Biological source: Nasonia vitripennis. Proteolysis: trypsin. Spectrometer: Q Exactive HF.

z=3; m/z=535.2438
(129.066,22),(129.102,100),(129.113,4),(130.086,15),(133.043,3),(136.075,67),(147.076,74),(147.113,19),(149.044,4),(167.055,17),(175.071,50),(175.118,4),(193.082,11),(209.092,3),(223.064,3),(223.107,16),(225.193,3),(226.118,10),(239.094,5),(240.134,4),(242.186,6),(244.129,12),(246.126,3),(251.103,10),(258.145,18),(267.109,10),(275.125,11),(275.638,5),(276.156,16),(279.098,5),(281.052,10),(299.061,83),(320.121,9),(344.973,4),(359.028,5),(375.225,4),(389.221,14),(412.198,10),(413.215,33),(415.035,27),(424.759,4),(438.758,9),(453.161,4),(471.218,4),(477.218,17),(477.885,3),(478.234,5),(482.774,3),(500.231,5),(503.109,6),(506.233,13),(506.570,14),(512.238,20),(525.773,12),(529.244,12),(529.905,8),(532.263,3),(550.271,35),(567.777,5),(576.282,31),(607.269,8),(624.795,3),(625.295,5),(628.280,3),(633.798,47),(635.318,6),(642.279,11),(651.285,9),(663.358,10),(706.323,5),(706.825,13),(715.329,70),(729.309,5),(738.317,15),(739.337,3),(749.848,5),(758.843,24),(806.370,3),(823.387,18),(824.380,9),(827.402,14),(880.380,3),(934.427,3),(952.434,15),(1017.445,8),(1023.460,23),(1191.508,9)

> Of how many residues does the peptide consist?
Its length is 13 residues.

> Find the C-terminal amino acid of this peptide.
Lysine, K.

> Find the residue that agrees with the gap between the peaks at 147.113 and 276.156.
The separation is 129.043, consistent with glutamate (E) at residue mass 129.043.

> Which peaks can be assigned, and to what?
147.113 → y1+
276.156 → y2+
413.215 → y3+
550.271 → y4+
275.638 → y4++
663.358 → y5+
823.387 → y6+
412.198 → y6++
952.434 → y7+
1023.460 → y8+
512.238 → y8++
576.282 → y9++
633.798 → y10++
715.329 → y11++
477.218 → y11+++
758.843 → y12++
506.233 → y12+++
175.071 → b2+
453.161 → b4+
1191.508 → b10+
729.309 → b12++
129.102 → y1-H2O+
130.086 → y1-NH3+
258.145 → y2-H2O+
532.263 → y4-H2O+
806.370 → y6-NH3+
934.427 → y7-H2O+
567.777 → y9-NH3++
624.795 → y10-H2O++
706.323 → y11-H2O++
706.825 → y11-NH3++
749.848 → y12-H2O++
320.121 → b3-H2O+
147.076 → a2+
529.244 → parent-H2O+++
223.107 → internal-SY-CO
244.129 → internal-DK
251.103 → internal-SY
267.109 → internal-HE
275.125 → internal-HH
279.098 → internal-YD
133.043 → Imm-C(cam)
136.075 → Imm-Y
506.570 → y12+++ isotope
625.295 → y10-H2O++ isotope

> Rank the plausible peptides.
SSYDKAEC(+57.02)LHHEK
Estimated probability: 99%
Alternatives: n/a